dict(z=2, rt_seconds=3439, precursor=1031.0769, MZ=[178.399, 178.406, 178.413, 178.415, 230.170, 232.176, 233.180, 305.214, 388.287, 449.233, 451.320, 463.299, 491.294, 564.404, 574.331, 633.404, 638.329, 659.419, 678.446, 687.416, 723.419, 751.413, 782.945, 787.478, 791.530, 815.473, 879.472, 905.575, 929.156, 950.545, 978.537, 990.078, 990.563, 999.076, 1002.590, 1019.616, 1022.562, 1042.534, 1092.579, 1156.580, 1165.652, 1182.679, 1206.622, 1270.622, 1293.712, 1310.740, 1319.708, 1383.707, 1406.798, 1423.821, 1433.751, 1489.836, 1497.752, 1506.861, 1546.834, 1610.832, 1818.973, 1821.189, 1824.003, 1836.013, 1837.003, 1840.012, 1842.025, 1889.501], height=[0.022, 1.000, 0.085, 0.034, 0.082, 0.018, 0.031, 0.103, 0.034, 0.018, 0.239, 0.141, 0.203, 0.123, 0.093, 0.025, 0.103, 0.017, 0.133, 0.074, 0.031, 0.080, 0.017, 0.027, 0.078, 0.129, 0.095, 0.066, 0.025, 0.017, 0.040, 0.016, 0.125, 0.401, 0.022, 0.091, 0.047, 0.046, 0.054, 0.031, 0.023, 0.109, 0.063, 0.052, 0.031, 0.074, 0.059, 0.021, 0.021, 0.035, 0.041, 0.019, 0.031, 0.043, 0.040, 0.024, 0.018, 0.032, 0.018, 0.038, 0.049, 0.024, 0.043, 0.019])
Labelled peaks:
999.08	precursor-CH4SO(2+)
451.32	y(1)
491.29	b(1)
463.30	a(1)
678.45	y(3)
815.47	b(4)-CH4SO
564.40	y(2)
1182.68	y(7)
305.21	cleaved tag
638.33	b(2)
879.47	b(4)
574.33	b(2)-CH4SO
1019.62	y(6)
751.41	b(3)
791.53	y(4)
687.42	b(3)-CH4SO
1310.74	y(8)
905.58	y(5)
1206.62	b(7)-CH4SO
1319.71	b(8)-CH4SO
1092.58	b(6)-CH4SO
1270.62	b(7)
1022.56	precursor-NH3(2+)
1042.53	b(5)
1506.86	y(10)-CH4SO
1433.75	b(9)-CH4SO
978.54	b(5)-CH4SO
1546.83	b(10)-CH4SO
1423.82	y(9)
1156.58	b(6)
1497.75	b(9)
723.42	a(3)
1293.71	y(8)-NH3
1610.83	b(10)
1165.65	y(7)-NH3
1002.59	y(6)-NH3
1406.80	y(9)-NH3
1383.71	b(8)
Putative peptide: (tmtpro)-WM(ox)IQYNNLNLK(tmtpro) (0.99)
Molecular formula: C82[13C]14H151N19[15N]4O24S
Bonds covered: 10 of 10
Source protein: C-1-tetrahydrofolate synthase, cytoplasmic (MTHFD1, P11586)
Taxon: Homo sapiens
Order not fixed by the main ion series: none

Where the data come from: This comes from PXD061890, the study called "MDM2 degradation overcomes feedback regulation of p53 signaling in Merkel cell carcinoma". The sample was prepared from Homo sapiens. The proteins were cleaved with trypsin. Note that the data were acquired on Orbitrap Fusion Lumos with HCD fragmentation.